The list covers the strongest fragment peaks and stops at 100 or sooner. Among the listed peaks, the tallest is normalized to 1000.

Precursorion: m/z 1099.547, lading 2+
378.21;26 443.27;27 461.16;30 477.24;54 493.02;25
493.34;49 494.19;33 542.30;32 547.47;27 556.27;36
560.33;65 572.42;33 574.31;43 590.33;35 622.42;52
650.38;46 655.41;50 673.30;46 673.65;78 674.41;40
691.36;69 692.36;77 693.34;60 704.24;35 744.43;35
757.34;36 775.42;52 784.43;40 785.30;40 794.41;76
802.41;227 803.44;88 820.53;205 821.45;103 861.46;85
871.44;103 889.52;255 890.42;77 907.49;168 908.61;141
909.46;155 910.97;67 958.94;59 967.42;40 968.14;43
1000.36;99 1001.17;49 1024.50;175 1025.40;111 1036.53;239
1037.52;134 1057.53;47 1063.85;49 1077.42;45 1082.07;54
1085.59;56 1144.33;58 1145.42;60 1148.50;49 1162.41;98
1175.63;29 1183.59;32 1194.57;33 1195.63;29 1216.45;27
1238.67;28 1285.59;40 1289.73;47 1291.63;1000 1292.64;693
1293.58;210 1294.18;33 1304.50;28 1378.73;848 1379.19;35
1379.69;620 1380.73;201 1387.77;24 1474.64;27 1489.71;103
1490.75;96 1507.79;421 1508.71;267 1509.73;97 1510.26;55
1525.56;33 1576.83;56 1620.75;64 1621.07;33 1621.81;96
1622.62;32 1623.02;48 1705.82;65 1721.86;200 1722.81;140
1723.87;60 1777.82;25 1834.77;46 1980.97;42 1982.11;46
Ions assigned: b11+ 1291.63, b11+ 13C 1292.64, b8+ or y7-H2O+ 889.52, y8+ 1036.53, y7+ 907.49, y8+ 13C 1037.52, b8-H2O+ 871.44, a13+ 1489.71, b10+ 1162.41, a8+ 861.46, y6+ 794.41, b10-NH3+ 1145.42, y10++ 655.41, b9-H2O+ 1057.53, b6-NH3+ 673.30
Sequence: SYNPNNKAWSELINKEYK - 90%
Mods: none
Backbone bonds with an ion: 4 of 17
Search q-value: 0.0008
Organism: Saccharomyces cerevisiae
Observed mass: 2197.079 Da
Order not fixed by the main ion series: S1-A8, W9-S10, I13-K18

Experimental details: Sample organism: Saccharomyces cerevisiae. Cleaved with trypsin. Recorded on Orbitrap Eclipse. Fragment m/z values are accurate only to about 0.5.